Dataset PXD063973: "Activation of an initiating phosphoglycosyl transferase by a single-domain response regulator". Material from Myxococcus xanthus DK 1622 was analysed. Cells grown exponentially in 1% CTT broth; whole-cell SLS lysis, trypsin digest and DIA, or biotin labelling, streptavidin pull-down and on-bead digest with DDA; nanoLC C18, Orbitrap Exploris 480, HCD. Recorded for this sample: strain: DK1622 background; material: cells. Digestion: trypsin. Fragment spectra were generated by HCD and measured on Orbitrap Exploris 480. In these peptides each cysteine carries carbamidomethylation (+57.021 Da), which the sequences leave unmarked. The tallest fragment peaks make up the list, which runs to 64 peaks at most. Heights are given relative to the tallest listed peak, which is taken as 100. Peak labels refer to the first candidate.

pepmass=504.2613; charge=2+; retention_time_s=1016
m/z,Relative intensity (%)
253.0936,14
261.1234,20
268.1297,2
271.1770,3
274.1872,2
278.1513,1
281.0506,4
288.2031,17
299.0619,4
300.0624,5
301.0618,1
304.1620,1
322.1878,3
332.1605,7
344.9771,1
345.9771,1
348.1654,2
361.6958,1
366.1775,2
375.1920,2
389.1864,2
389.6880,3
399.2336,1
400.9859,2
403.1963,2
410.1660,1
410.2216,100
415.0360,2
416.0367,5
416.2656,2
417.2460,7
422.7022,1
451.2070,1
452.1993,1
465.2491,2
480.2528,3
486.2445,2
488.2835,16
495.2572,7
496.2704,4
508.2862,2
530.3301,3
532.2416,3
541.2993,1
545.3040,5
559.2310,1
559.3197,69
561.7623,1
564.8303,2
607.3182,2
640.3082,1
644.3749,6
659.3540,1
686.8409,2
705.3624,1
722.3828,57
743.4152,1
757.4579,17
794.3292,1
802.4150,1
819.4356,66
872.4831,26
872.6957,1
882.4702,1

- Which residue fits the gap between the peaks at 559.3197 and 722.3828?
  The separation is 163.0631, consistent with tyrosine (Y) at residue mass 163.0633.

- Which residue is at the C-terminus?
  R = arginine.

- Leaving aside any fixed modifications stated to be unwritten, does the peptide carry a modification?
  No modifications to list.

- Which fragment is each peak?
  288.20 = y2; 417.25 = y3; 488.28 = y4; 559.32 = y5; 722.38 = y6; 361.70 = y6²⁺; 819.44 = y7; 410.22 = y7²⁺; 271.18 = y2-NH3; 399.23 = y3-H2O; 705.36 = y6-NH3; 802.42 = y7-NH3; 268.13 = b3-H2O; 495.26 = parent-H2O²⁺; 261.12 = internal-PY; 332.16 = internal-PYA; 403.20 = internal-PYAA; 532.24 = internal-PYAAE

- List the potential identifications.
    STPYAAELR [0.99]

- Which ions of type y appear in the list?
  y2, y3, y4, y5, y6 and y7.